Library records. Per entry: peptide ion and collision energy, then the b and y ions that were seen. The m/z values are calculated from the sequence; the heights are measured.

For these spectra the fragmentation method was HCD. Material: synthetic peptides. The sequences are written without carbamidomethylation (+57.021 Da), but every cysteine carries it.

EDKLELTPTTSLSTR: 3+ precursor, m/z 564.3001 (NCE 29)
175.119 6 y1
245.077 2 b2
276.167 4 y2
332.685 2 y6(2+)
363.199 32 y3
373.172 3 b3
383.209 7 y7(2+)
415.219 3 b7(2+)
431.735 100 y8(2+)
463.745 2 b8(2+)
476.283 27 y4
482.259 10 y9(2+)
486.256 5 b4
514.269 3 b9(2+)
563.315 56 y5
615.298 11 b5
664.362 78 y6
728.383 20 b6
765.410 42 y7
829.430 28 b7
862.463 75 y8
963.511 2 y9
1027.531 2 b9

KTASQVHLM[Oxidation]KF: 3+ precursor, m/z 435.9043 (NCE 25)
166.086 26 y1
230.150 2 b2
294.181 10 y2
346.183 8 y5(2+)
376.706 8 b7(2+)
433.248 4 b8(2+)
441.217 8 y3
459.747 4 y7(2+)
503.263 22 y8(2+)
506.766 18 b9(2+)
516.278 10 b5
538.781 44 y9(2+)
554.301 16 y4
570.813 18 b10(2+)
589.305 100 y10(2+)
615.346 6 b6
691.360 20 y5
790.428 6 y6
865.489 2 b8
918.487 2 y7
1005.519 8 y8
1012.524 4 b9

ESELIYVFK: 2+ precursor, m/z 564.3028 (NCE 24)
147.113 7 y1
217.082 8 b2
294.181 22 y2
335.202 1 y5(2+)
346.124 6 b3
391.744 3 y6(2+)
393.250 16 y3
459.209 3 b4
499.781 2 y8(2+)
556.313 100 y4
572.293 1 b5
669.397 59 y5
782.481 26 y6
911.524 17 y7
998.556 5 y8

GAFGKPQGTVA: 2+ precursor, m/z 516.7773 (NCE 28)
129.066 23 b2
189.123 71 y2
276.134 21 b3
290.171 2 y3
333.156 9 b4
343.685 3 b7(2+)
347.193 3 y4
372.195 3 b8(2+)
422.719 37 b9(2+)
452.748 47 y9(2+)
461.251 14 b5
472.253 9 b10(2+)
488.267 2 y10(2+)
558.303 6 b6
572.304 31 y6
686.362 15 b7
700.399 10 y7
743.383 13 b8
757.420 67 y8
844.431 100 b9
904.489 24 y9
943.500 9 b10

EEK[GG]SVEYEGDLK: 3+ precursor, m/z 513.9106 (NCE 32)
147.113 27 y1
259.092 3 b2
260.197 72 y2
362.679 4 y6(2+)
375.224 7 y3
427.201 3 y7(2+)
432.245 64 y4
501.230 8 b3
561.288 72 y5
641.320 8 y10(2+)
687.331 8 b5
724.351 100 y6
816.373 6 b6
853.394 43 y7
952.462 3 y8
1039.494 5 y9

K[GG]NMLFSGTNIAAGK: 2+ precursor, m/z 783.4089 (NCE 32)
147.113 23 y1
204.134 36 y2
275.171 34 y3
346.208 39 y4
357.188 26 b2
459.293 11 y5
488.229 44 b3
573.336 19 y6
601.313 14 b4
731.405 31 y8
748.381 12 b5
818.437 78 y9
965.505 100 y10
1078.589 56 y11
1209.630 36 y12
1323.673 14 y13

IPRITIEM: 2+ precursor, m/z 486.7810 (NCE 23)
150.058 66 y1
211.144 2 b2
279.101 21 y2
291.192 1 b5(2+)
347.734 4 b6(2+)
367.245 2 b3
392.185 3 y3
412.255 59 b7(2+)
430.239 15 y7(2+)
480.329 3 b4
581.377 18 b5
606.317 1 y5
694.461 74 b6
762.418 4 y6
823.504 100 b7
859.471 25 y7

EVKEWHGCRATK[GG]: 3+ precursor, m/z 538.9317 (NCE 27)
229.118 7 b2
261.156 11 y1
403.701 5 y6(2+)
405.201 5 b6(2+)
472.230 13 y7(2+)
486.256 6 b4
565.270 38 y8(2+)
629.791 24 y9(2+)
677.820 19 b11(2+)
693.838 100 y10(2+)
743.373 11 y11(2+)
749.372 20 y5
806.394 53 y6